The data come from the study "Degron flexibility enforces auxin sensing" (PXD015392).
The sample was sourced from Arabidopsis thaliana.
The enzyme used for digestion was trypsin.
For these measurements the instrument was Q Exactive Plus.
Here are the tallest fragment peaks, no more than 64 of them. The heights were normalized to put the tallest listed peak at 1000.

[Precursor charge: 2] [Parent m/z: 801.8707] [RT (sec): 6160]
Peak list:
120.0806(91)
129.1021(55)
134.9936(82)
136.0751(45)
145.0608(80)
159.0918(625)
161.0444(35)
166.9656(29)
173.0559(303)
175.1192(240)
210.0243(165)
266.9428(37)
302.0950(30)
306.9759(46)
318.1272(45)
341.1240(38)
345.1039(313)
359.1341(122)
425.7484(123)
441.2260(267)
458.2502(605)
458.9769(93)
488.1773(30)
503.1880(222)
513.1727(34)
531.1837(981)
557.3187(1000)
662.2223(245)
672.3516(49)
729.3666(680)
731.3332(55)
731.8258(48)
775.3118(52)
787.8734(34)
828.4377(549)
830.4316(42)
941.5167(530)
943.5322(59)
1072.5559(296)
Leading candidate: (+43.01)-EGDWMLVGDVPWR
Conf.: fairly confident
Not ruled out: none close
Mods: carbamylation on the N-terminus
Calculated mass: 1601.7297 Da
Error: -1.8 ppm
Share of listed intensity explained: 86%
Backbone bonds with an ion: 10 of 12
Annotation:
| m/z | ion |
|---|---|
| 145.0608 | a1 |
| 159.0918 | Imm-W |
| 173.0559 | b1 |
| 175.1192 | y1 |
| 318.1272 | WM internal |
| 345.1039 | b3 |
| 359.1341 | GDW internal |
| 441.2260 | y3-NH3 |
| 458.2502 | y3 |
| 503.1880 | a4 |
| 513.1727 | b4-H2O |
| 531.1837 | b4 |
| 557.3187 | y4 |
| 662.2223 | b5 |
| 672.3516 | y5 |
| 729.3666 | y6 |
| 775.3118 | b6 |
| 828.4377 | y7 |
| 941.5167 | y8 |
| 1072.5559 | y9 |